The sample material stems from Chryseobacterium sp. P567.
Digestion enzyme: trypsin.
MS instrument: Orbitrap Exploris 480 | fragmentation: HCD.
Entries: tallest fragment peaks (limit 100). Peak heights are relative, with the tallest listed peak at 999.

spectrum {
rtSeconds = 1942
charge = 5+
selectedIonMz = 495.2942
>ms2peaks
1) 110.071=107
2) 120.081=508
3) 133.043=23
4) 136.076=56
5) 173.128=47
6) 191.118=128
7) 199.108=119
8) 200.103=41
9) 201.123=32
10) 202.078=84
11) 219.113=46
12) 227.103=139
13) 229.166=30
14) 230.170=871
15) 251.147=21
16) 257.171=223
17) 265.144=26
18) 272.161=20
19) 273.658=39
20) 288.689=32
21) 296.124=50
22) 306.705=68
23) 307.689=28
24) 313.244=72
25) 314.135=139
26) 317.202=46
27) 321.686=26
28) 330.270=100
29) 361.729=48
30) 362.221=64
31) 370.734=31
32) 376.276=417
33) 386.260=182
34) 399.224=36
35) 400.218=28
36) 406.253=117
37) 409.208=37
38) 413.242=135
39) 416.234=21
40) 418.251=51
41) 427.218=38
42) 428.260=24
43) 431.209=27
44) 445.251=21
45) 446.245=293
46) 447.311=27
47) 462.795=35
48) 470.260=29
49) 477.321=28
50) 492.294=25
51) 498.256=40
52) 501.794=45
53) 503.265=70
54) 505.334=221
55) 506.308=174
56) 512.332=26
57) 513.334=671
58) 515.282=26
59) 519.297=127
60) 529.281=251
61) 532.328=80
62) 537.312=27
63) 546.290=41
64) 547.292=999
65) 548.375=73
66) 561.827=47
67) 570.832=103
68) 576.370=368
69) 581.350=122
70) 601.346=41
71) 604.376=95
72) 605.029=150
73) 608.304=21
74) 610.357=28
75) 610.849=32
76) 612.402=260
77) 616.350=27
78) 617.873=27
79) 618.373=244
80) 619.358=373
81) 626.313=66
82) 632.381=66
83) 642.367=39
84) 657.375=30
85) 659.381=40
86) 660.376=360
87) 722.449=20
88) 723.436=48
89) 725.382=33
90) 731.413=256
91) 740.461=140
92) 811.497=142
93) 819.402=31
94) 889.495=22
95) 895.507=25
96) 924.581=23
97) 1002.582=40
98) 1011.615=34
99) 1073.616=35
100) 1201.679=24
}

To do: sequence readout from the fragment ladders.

Charge 5+ and m/z 495.2942 put the neutral mass of the precursor at 2471.435 Da.

y ladder (C-terminus first), start = water + proton (19.018):
y1 376.276: +357.258 = K(+229.16)
y2 513.334: +137.058 = H
y3 612.402: +99.068 = V
y4 740.461: +128.059 = Q
y5 811.497: +71.036 = A
y6 924.581: +113.084 = L/I
y7 1011.615: +87.034 = S
Gap between the last y ion and the whole peptide (MH+): 1460.83 = an unresolved gap

b ladder (N-terminus first), start = proton (1.007):
b1 317.202: +316.195 = S with the terminal +229.16
b2 446.245: +129.043 = E
b3 547.292: +101.047 = T
b4 660.376: +113.084 = L/I
b5 731.413: +71.037 = A

Between the cleavages of b 731.413 and y 1011.615, by the precursor mass: 730.42 = an unresolved gap

These singly charged ions give only part of the sequence: [TMT6plex]-SETLA<gap 730.42>SLAQVHK[TMT6plex]. Mass does not tell L from I, so L stands for either.

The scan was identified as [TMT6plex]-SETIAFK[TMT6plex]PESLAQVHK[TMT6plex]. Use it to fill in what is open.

FK[TMT6plex]PE weighs 730.422, for the gap of 730.42.
Its calculated mass is 2471.436 Da, and the precursor gives 2471.435.

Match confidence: 99%
Annotation: Imm-H 110.07 | Imm-F 120.08 | SL-CO internal 173.13 | AF-CO internal 191.12 | PE-CO internal 199.11 | AQ internal 200.10 | SL internal 201.12 | AF internal 219.11 | PE internal 227.10 | cleaved tag 230.17 | y2^2 257.17 | SLA internal 272.16 | PES-H2O internal 296.12 | y3^2 306.71 | PES internal 314.14 | b1 317.20 | y4-NH3^2 362.22 | y4^2 370.73 | y1 376.28 | SLAQ internal 400.22 | y5^2 406.25 | y9^3 413.24 | a2 418.25 | PESL internal 427.22 | b2 446.25 | y6^2 462.80 | PESLA internal 498.26 | FK[TMT6plex] internal 505.33 | y7^2 506.31 | y2 513.33 | a3 519.30 | b3-H2O 529.28 | y10^3 532.33 | b3 547.29 | y8-H2O^2 561.83 | y8^2 570.83 | AFK[TMT6plex] internal 576.37 | y11^3 581.35 | y12^3 605.03 | y9-H2O^2 610.36 | y9-NH3^2 610.85 | y3 612.40 | b7^2 618.37 | y9^2 619.36 | PESLAQ internal 626.31 | a4 632.38 | b4-H2O 642.37 | b4 660.38 | y4-H2O 722.45 | y4-NH3 723.44 | b5 731.41 | y4 740.46 | y5 811.50 | y6 924.58 | y7 1011.62